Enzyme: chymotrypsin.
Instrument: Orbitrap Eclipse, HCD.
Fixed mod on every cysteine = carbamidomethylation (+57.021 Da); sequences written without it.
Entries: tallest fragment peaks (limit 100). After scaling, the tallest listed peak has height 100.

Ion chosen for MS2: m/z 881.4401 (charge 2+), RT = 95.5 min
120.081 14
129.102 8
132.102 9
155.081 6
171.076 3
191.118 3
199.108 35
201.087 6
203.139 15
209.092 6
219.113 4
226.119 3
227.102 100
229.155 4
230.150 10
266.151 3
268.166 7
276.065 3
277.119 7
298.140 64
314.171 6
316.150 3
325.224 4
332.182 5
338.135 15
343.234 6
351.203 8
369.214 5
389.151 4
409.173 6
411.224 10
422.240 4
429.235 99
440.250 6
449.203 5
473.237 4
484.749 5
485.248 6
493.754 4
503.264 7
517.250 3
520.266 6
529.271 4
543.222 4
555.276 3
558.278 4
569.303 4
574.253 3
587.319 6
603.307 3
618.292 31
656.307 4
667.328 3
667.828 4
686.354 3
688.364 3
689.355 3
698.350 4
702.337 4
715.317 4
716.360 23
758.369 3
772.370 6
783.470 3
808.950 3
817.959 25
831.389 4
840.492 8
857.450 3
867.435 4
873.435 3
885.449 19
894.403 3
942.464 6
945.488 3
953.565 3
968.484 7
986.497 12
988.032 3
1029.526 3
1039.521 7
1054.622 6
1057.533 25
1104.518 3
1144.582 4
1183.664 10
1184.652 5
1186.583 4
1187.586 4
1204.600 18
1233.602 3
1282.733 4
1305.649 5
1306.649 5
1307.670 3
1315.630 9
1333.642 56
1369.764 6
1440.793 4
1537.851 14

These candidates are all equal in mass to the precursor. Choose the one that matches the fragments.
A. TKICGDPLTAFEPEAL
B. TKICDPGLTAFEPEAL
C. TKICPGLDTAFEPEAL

The answer is B, TKICDPGLTAFEPEAL. The b and y ion matches total 17 for A, 19 for B and 16 for C.

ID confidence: 99%
Peak identities: 120.081: imm F, 132.102: y1, 155.081: int(PG), 191.118: int(AF-CO), 199.108: int(EP-CO), 201.087: int(EA), 203.139: y2, 209.092: int(EP-H2O), 219.113: int(AF), 227.102: int(EP), 230.150: b2, 268.166: int(PGL), 276.065: int(CD), 277.119: int(FE), 298.140: int(PEA), 314.171: y3-H2O, 325.224: b3-H2O, 332.182: y3, 343.234: b3, 369.214: int(PGLT), 389.151: int(ICD), 411.224: y4-H2O, 429.235: y4, 440.250: int(PGLTA), 449.203: int(TAFE), 484.749: b9-H2O++, 485.248: b9-H2O++ 13C, 493.754: b9++, 503.264: b4, 520.266: b10-H2O++, 529.271: b10++, 558.278: y5, 587.319: int(PGLTAF), 618.292: b5, 667.328: b12++, 667.828: b12++ 13C, 758.369: y7-H2O, 772.370: b7, 857.450: a8, 867.435: b8-H2O, 885.449: b8, 968.484: b9-H2O, 986.497: b9, 1029.526: y10-H2O, 1039.521: b10-H2O, 1057.533: b10, 1144.582: y11, 1186.583: b11-H2O, 1187.586: b11-NH3, 1204.600: b11, 1305.649: a12, 1306.649: a12 13C, 1315.630: b12-H2O, 1333.642: b12